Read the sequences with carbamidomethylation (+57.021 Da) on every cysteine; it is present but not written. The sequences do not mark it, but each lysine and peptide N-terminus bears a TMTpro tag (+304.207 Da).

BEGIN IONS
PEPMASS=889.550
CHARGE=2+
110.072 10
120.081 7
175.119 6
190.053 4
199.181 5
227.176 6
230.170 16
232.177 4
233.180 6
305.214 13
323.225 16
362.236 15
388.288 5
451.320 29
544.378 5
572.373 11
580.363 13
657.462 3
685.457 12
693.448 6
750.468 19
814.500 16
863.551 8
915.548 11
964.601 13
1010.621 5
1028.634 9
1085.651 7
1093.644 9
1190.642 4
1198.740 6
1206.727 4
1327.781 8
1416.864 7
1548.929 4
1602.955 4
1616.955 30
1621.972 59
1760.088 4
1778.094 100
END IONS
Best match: GPLLETLGLEK
Conf.: 99%
Matched intensity: 66%
Bond coverage: 9 of 10
From protein: non-specific serine/threonine protein kinase (SPEG, A0A9F5IYB1)
Residues: 2193-2203
Observed mass: 1777.085 Da
Explained peaks:
451.320	y1
580.363	y2
693.448	y3
750.468	y4
863.551	y5
964.601	y6
1093.644	y7
1206.727	y8
1416.864	y10
362.236	b1
572.373	b3
685.457	b4
814.500	b5
915.548	b6
1028.634	b7
1085.651	b8
1198.740	b9
1327.781	b10
1010.621	b7-H2O
544.378	a3
657.462	a4
1778.094	prec
199.181	int. LL-CO
227.176	int. LL
305.214	tag ion

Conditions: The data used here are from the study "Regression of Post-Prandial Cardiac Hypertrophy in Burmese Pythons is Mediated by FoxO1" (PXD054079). Sampled organism(s): Python bivittatus. The study asks how post-prandial cardiac hypertrophy in Burmese pythons regresses during fasting after a meal. Python ventricular tissue from several feeding timepoints (2 pythons per timepoint, 2 preparations per ventricle) was profiled by TMT-based proteomics alongside transcriptomics, and FoxO1 function was tested in cultured cardiomyocytes treated with post-fed python plasma. The proteins were cleaved with trypsin. The instrument used was Q Exactive HF-X. The software merged each recognised isotope cluster into one peak at charge 1.